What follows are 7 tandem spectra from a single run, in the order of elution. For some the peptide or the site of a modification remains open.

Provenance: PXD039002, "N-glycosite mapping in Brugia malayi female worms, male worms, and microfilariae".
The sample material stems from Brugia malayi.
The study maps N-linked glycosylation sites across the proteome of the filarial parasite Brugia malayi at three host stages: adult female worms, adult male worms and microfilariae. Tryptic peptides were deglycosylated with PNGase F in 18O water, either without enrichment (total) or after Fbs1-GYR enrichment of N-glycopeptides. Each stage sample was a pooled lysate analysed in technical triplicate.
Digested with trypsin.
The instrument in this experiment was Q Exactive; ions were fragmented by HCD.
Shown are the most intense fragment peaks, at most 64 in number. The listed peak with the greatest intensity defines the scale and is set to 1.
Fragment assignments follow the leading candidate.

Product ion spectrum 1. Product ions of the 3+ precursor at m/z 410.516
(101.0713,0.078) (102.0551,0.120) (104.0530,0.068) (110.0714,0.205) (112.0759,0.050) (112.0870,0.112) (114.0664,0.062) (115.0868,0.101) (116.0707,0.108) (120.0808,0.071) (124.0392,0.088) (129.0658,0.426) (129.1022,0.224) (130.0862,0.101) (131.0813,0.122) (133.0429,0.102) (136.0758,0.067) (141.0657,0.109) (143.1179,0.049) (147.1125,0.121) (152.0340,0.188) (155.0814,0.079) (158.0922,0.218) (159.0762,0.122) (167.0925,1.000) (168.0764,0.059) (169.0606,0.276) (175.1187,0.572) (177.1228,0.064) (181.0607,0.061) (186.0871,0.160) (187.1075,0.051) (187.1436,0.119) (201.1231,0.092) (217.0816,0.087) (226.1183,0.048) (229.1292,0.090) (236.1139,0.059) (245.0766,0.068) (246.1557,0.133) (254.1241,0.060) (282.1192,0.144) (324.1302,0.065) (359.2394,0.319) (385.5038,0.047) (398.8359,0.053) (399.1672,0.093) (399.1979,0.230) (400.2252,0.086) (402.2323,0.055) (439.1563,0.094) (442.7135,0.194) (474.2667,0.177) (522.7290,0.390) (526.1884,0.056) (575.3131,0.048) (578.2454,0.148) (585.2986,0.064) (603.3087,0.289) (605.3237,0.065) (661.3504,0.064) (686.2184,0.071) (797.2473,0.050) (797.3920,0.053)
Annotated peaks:
- y1+, 175.1187
- y8++, 522.7290
- y3+, 359.2394
- y5+, 603.3087
- b2-NH3+, 169.0606
- y6++, 399.1979
- a2+, 158.0922
- imm(H), 110.0714
- y7++, 442.7135
- y4+, 474.2667
- b2+, 186.0871
- y9-NH3++, 578.2454
- internal-SH(cam), 282.1192
- y2+, 246.1557
- imm(E), 102.0551
- imm(R-NH3), 112.0870
- imm(C(cam)), 133.0429
- internal-H(cam)ED, 439.1563
- y2-NH3+, 229.1292
- internal-ED-CO, 217.0816
- imm(Q), 101.0713
- internal-ED, 245.0766
- internal-H(cam)E, 324.1302
- y5-H2O+, 585.2986
- internal-SH(cam)-CO, 254.1241
- b2-H2O+, 168.0764
- internal-SH(cam)ED, 526.1884
- y6+, 797.3920
Top candidate: GQC(cam)SH(cam)EDIAR
Certainty: leaning
Competing matches: n/a

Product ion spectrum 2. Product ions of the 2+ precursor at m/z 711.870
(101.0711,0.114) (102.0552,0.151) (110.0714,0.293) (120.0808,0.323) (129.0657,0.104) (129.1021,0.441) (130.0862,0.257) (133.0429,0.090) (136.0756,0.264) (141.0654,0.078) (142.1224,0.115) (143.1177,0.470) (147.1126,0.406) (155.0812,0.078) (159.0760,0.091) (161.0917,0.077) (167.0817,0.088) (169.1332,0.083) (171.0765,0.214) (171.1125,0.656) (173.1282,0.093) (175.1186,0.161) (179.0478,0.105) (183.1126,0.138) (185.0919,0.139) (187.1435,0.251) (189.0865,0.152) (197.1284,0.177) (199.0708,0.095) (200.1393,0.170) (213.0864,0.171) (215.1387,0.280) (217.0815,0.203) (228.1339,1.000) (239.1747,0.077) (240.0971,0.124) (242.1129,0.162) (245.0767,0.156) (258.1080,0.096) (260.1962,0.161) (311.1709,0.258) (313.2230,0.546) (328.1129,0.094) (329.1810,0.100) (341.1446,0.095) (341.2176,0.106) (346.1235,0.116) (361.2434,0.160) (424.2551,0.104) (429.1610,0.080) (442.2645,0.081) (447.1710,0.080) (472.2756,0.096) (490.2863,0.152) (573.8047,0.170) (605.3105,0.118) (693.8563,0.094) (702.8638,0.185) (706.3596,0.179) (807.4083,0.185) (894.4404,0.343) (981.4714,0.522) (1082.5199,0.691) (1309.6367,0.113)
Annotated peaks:
- b3+, 228.1339
- y10+, 1082.5199
- b2+, 171.1125
- a4+, 313.2230
- y9+, 981.4714
- a2+, 143.1177
- y1-H2O+, 129.1021
- y1+, 147.1126
- y8+, 894.4404
- internal-LT, 215.1387
- y1-NH3+, 130.0862
- internal-LT-CO, 187.1435
- internal-TS-H2O, 171.0765
- internal-TD, 217.0815
- y7+, 807.4083
- precursor-H2O++, 702.8638
- y6+, 706.3596
- internal-LT-H2O, 197.1284
- a3+, 200.1393
- y2+, 260.1962
- y3+, 361.2434
- internal-DE, 245.0767
- y4+, 490.2863
- internal-TS, 189.0865
- imm(E), 102.0552
- y5+, 605.3105
- internal-TDE, 346.1235
- y13+, 1309.6367
- b4+, 341.2176
- b5-H2O+, 424.2551
- internal-GGLT, 329.1810
- y4-H2O+, 472.2756
- internal-TD-H2O, 199.0708
- internal-TDE-H2O, 328.1129
- b5+, 442.2645
- internal-TTDE, 447.1710
- internal-TS-CO, 161.0917
Top candidate: IGGLTSSTTDETLK
Certainty: confident
Competing matches: n/a
Cleavages seen: 13 of 13 | Specificity: one end was not made by the enzyme | Order taken from the database: none

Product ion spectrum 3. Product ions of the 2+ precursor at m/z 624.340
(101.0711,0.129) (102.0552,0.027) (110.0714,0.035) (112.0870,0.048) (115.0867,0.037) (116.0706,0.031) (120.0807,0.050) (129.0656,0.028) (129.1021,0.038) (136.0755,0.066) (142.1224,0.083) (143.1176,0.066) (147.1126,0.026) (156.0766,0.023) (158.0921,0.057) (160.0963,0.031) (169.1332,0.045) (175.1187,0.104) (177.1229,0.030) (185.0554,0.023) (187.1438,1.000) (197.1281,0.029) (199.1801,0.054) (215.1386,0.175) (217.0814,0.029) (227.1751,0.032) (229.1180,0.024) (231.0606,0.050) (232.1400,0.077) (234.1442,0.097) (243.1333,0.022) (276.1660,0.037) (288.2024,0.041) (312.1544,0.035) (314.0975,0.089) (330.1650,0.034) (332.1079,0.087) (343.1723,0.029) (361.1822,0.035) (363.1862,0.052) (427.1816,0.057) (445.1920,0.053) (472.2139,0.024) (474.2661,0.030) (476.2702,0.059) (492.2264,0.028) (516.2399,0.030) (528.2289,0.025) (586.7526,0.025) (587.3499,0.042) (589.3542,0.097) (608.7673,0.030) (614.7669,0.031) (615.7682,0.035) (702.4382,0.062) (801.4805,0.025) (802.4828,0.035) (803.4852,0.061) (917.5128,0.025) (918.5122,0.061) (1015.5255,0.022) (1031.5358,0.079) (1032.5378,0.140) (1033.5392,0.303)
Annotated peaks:
- a2+, 187.1438
- y9+ 2nd isotope, 1033.5392
- b2+, 215.1386
- y9+ isotope, 1032.5378
- y1+, 175.1187
- internal-DDT-H2O, 314.0975
- internal-DDT, 332.1079
- y9+, 1031.5358
- y2+, 232.1400
- y7+ 2nd isotope, 803.4852
- y1-NH3+, 158.0921
- b4-H2O+, 427.1816
- internal-LL-CO, 199.1801
- b4+, 445.1920
- internal-DD, 231.0606
- imm(R-NH3), 112.0870
- y5+, 587.3499
- b3-H2O+, 312.1544
- y7+ isotope, 802.4828
- y3+, 361.1822
- b3+, 330.1650
- internal-LL, 227.1751
- y4+, 474.2661
- internal-DT, 217.0814
- b2-H2O+, 197.1281
- y3-H2O+, 343.1723
- imm(E), 102.0552
- b5-H2O+, 528.2289
- y7+, 801.4805
- internal-ID, 229.1180
- internal-IE, 243.1333
Top candidate: TIDDTLLIEGR isolated at M+2
Certainty: confident
Competing matches: n/a
Cleavages seen: 8 of 10 | Order taken from the database: T1-I2, T5-L6

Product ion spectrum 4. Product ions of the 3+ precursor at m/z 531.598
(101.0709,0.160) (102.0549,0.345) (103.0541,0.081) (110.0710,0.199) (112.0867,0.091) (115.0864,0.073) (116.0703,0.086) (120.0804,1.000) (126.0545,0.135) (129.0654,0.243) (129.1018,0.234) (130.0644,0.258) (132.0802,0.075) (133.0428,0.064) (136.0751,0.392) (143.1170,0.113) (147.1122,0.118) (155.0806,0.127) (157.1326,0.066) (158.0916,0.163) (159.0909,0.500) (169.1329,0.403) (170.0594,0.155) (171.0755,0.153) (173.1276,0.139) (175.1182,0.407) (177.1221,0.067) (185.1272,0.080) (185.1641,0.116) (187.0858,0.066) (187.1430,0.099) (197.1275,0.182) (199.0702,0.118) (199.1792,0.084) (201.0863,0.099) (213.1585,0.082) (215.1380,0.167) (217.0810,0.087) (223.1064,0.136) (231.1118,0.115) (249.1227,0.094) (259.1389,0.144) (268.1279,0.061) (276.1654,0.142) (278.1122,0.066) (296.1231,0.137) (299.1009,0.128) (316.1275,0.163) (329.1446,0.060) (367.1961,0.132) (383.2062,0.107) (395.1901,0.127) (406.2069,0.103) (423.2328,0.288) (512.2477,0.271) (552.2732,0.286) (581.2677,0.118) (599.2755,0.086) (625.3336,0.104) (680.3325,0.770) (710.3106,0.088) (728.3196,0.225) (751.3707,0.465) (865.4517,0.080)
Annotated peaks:
- imm(F), 120.0804
- y6+, 680.3325
- imm(W), 159.0909
- y7+, 751.3707
- y1+, 175.1182
- internal-PV-CO, 169.1329
- a1+, 102.0549
- y3+, 423.2328
- y4+, 552.2732
- internal-PVWE, 512.2477
- internal-AG, 129.0654
- b6+, 728.3196
- internal-PV, 197.1275
- y1-NH3+, 158.0916
- internal-WE, 316.1275
- internal-AG-CO, 101.0709
- y2-NH3+, 259.1389
- y2+, 276.1654
- b3-H2O+, 296.1231
- b4-H2O+, 395.1901
- b5-H2O+, 581.2677
- b2-H2O+, 199.0702
- internal-FT-H2O, 231.1118
- internal-PVW, 383.2062
- internal-PVWEI, 625.3336
- y3-NH3+, 406.2069
- internal-AE, 201.0863
- internal-FT, 249.1227
- imm(R-NH3), 112.0867
- b6-H2O+, 710.3106
- b2+, 217.0810
- b5+, 599.2755
- internal-IA, 185.1272
- internal-IA-CO, 157.1326
- y4-NH3++, 268.1279
- internal-AGAE, 329.1446
Top candidate: ESPVWEIAGAEFTR isolated at M+1
Certainty: confident
Competing matches: n/a
Cleavages seen: 9 of 13 | Order taken from the database: E1-S2, P3-W5, G9-A10

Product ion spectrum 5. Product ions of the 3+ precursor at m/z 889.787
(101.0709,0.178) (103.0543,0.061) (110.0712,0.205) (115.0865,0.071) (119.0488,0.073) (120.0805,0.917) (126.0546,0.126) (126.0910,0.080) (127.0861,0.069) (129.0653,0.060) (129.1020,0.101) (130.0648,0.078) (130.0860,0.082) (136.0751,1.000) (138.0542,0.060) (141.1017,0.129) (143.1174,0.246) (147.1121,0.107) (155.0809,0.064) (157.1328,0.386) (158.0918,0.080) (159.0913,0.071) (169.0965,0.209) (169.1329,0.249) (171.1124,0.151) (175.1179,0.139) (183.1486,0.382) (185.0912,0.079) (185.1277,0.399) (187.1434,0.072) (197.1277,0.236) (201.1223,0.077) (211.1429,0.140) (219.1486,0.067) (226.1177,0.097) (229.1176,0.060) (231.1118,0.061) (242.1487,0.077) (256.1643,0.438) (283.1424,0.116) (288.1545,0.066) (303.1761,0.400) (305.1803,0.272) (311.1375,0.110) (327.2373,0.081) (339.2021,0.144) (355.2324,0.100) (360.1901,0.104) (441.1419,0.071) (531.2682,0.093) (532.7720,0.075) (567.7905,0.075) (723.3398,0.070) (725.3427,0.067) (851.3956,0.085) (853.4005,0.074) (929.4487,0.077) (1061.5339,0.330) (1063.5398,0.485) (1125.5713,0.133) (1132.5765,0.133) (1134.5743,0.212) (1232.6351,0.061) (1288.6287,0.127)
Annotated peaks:
- imm(Y), 136.0751
- imm(F), 120.0805
- b3+, 256.1643
- y2+, 303.1761
- b2+, 185.1277
- a2+, 157.1328
- internal-PI-CO, 183.1486
- y9+, 1061.5339
- internal-PV-CO, 169.1329
- internal-AV-CO, 143.1174
- internal-PV, 197.1277
- internal-AP, 169.0965
- imm(Q), 101.0709
- internal-AV, 171.1124
- internal-PIQ, 339.2021
- internal-PI, 211.1429
- y1+, 175.1179
- y10+, 1132.5765
- b12+, 1125.5713
- internal-AP-CO, 141.1017
- b13+, 1288.6287
- internal-YF-CO, 283.1424
- internal-YF, 311.1375
- internal-PVY, 360.1901
- b4+, 355.2324
- y9++, 531.2682
- y7+, 851.3956
- a4+, 327.2373
- y1-NH3+, 158.0918
- internal-SP, 185.0912
- b10+, 929.4487
- internal-DI-CO, 201.1223
- internal-IQ, 242.1487
- y6+, 723.3398
- internal-DI, 229.1176
Top candidate: AIAVSDIDGSPVYFVAPIQFTGDQR isolated at M+1
Certainty: confident
Competing matches: n/a
Cleavages seen: 12 of 24 | Order taken from the database: A1-I2, S5-S10, P11-V12, F14-V15, P17-I18, F20-D23

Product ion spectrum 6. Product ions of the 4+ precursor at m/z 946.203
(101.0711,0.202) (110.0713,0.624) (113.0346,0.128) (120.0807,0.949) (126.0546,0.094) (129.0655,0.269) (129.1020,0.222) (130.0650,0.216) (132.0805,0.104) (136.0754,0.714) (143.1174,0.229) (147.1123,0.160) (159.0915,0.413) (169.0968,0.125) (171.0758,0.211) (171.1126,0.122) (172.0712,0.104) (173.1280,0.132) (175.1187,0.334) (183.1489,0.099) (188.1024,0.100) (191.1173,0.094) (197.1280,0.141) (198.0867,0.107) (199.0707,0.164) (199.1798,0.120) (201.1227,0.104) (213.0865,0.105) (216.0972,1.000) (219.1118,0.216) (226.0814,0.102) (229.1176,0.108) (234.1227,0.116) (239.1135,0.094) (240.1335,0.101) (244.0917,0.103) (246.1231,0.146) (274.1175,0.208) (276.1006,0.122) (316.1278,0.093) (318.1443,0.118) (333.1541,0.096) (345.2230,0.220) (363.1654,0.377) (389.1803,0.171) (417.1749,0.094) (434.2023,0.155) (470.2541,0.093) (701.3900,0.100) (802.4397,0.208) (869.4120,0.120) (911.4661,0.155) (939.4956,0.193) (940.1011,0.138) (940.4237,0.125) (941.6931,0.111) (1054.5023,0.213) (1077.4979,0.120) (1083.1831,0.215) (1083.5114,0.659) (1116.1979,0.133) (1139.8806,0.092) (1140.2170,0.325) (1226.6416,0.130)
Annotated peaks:
- b2+, 216.0972
- imm(F), 120.0807
- imm(Y), 136.0754
- y28+++ isotope, 1083.5114
- imm(H), 110.0713
- imm(W), 159.0915
- b3+, 363.1654
- y1+, 175.1187
- y30+++ isotope, 1140.2170
- internal-AV-CO, 143.1174
- y3+, 345.2230
- internal-FA, 219.1118
- y28+++, 1083.1831
- y7+, 802.4397
- internal-SW, 274.1175
- imm(Q), 101.0711
- y8+, 939.4956
- b2-NH3+, 199.0707
- b4+, 434.2023
- internal-SW-CO, 246.1231
- y29+++, 1116.1979
- internal-LS-CO, 173.1280
- y11+, 1226.6416
- internal-AV, 171.1126
- b2-H2O+, 198.0867
- internal-LS, 201.1227
- internal-NE, 244.0917
- internal-NE-H2O, 226.0814
- a2+, 188.1024
- y6+, 701.3900
- internal-NFA, 333.1541
- internal-FA-CO, 191.1173
- internal-HT, 239.1135
- b4-NH3+, 417.1749
- internal-WE, 316.1278
- y8++, 470.2541
- y30+++, 1139.8806
Top candidate: TNFAVSWEQIGDRNENEDTYALSTVHTLQDAVR isolated at M+2
Certainty: leaning
Competing matches: n/a

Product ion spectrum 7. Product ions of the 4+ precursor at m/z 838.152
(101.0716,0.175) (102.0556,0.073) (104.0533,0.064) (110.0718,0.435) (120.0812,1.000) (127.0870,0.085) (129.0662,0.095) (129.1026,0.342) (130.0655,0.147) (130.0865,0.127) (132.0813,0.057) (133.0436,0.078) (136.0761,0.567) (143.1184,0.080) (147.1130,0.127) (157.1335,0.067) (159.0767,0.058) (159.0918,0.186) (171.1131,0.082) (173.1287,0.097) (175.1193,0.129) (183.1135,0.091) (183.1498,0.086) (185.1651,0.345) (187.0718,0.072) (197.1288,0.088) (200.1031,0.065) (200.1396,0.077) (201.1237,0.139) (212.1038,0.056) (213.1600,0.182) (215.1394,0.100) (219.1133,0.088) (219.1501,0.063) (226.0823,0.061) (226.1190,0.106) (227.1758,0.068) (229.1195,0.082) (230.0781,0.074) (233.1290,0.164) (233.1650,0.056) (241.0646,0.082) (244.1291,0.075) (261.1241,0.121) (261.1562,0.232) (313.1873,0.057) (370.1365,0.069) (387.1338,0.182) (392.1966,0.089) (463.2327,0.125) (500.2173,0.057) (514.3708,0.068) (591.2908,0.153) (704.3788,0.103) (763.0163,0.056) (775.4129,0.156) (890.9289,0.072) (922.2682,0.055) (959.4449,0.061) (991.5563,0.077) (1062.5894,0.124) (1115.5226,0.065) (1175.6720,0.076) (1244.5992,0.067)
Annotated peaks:
- imm(F), 120.0812
- imm(Y), 136.0761
- imm(H), 110.0718
- a2+, 185.1651
- y1-H2O+, 129.1026
- y2+, 261.1562
- b2+, 213.1600
- imm(Q), 101.0716
- internal-PY-CO, 233.1290
- y7+, 775.4129
- y5+, 591.2908
- internal-VE-CO, 201.1237
- y1-NH3+, 130.0865
- y1+, 147.1130
- y4+, 463.2327
- internal-PY, 261.1241
- y6+, 704.3788
- y3+, 392.1966
- internal-AF, 219.1133
- internal-VE, 229.1195
- y2-NH3+, 244.1291
- internal-ND, 230.0781
- imm(E), 102.0556
- internal-AD, 187.0718
- internal-AQ, 200.1031
- imm(M), 104.0533
- b9+, 959.4449
- internal-GT, 159.0767
- internal-QAL, 313.1873
Top candidate: VIFDGTNDPYAFVEFADHYTAAQALQAMNK isolated at M+2
Certainty: fairly confident
Competing matches: n/a
Cleavages seen: 9 of 29 | Order taken from the database: V1-I2, F3-P9, Y10-Q23